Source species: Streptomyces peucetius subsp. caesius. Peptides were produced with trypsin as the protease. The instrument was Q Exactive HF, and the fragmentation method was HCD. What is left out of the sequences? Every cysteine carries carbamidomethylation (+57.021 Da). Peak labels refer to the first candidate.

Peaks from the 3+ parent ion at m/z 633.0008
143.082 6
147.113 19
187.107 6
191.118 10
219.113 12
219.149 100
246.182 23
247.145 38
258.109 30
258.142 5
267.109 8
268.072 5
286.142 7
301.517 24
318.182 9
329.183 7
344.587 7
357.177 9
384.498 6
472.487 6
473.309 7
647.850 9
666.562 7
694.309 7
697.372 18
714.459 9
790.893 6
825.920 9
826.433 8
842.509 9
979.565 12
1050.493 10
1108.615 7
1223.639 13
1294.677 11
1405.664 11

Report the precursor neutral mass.
The value is 1895.981 Da, the product of (m/z − 1.00728) and 3.

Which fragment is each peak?
147.11 → y1 +K
246.18 → y2 +V
473.31 → y4 +QV
714.46 → y6 +LQ
842.51 → y7 +Q
979.57 → y8 +H
1108.62 → y9 +E
1223.64 → y10 +D
1294.68 → y11 +A
647.85 → y11++
697.37 → y12++ +V
825.92 → y15++ +AAD
247.15 → b2 +VF
318.18 → b3 +A
219.15 → a2
143.08 → int AA
191.12 → int FA-CO
219.11 → int FA
258.11 → int AAD
267.11 → int EH
286.14 → int ADV
357.18 → int AADV

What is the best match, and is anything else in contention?
VFAADVADEHQLQQVVK [99%]

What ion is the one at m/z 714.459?
At m/z 714.459 the ion is y6, which denotes the last 6 residues (LQQVVK), charge 1+.

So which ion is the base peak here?
That's a2 at m/z 219.149, in other words the first 2 residues (VF), charge 1+, minus CO.

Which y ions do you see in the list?
y1, y2, y4, y6, y7, y8, y9, y10, y11, y12 and y15.